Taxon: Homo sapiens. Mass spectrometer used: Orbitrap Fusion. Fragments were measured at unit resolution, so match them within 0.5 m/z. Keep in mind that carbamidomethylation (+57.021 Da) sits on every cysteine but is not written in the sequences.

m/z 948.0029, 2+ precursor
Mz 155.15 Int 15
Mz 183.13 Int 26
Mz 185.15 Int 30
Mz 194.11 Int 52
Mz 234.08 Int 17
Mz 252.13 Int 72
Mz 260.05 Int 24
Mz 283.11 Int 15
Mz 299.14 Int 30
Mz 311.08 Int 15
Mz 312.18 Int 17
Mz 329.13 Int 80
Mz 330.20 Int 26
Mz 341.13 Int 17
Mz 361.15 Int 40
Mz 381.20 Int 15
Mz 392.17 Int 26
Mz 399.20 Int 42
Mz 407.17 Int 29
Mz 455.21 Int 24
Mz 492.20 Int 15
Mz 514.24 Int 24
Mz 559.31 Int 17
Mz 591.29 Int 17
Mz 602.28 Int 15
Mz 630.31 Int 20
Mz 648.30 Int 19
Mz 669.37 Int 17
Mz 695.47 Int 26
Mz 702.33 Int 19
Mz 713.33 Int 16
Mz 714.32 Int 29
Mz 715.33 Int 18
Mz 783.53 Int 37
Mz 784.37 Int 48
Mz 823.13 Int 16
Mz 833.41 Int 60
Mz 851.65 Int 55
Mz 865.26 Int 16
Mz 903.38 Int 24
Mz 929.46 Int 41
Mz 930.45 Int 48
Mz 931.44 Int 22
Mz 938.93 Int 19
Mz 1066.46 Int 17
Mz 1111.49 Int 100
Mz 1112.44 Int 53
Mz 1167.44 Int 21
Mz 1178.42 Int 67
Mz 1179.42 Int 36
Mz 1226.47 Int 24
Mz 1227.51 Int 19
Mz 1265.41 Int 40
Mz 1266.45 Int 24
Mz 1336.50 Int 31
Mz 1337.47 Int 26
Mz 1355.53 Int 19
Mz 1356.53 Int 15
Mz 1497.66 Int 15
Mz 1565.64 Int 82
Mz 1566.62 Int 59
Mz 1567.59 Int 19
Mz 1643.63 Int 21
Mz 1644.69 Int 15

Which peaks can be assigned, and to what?
y1 +K(+8.01) (155.15) | y2 +P (252.13) | y3 +F (399.20) | y4 +D (514.24) | y6 +TV (714.32) | y10 (1111.49) | y11 +D (1226.47) | y12 +E (1355.53) | y14 +PI (1565.64) | y14 2+ (783.53) | y15 2+ +K(+8.01) (851.65) | b2 +GK(+8.01) (194.11) | b3 +K(+8.01) (330.20) | b6 +PIE (669.37) | b7 +D (784.37) | b10 +PAN (1066.46) | b11 2+ +D (591.29) | b15 (1643.63) | y2-H2O (234.08) | y3-H2O (381.20) | b3-H2O (312.18) | precursor-H2O 2+ (938.93) | y6 isotope (715.33) | y10 isotope (1112.44) | y11 isotope (1227.51) | y12 isotope (1356.53) | y14 isotope (1566.62) | b15 isotope (1644.69)

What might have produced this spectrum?
GK(+8.01)K(+8.01)PIEDPANDTVDFPK(+8.01) - 0.99

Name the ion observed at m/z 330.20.
That's b3 at m/z 330.20, in other words the first 3 residues (GKK), charge 1+.

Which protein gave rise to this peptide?
Catenin delta-1 (CTNND1, O60716), residues 632 to 648.

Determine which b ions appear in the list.
b2, b3, b6, b7, b10, b11 and b15.

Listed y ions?
y1, y2, y3, y4, y6, y10, y11, y12, y14 and y15.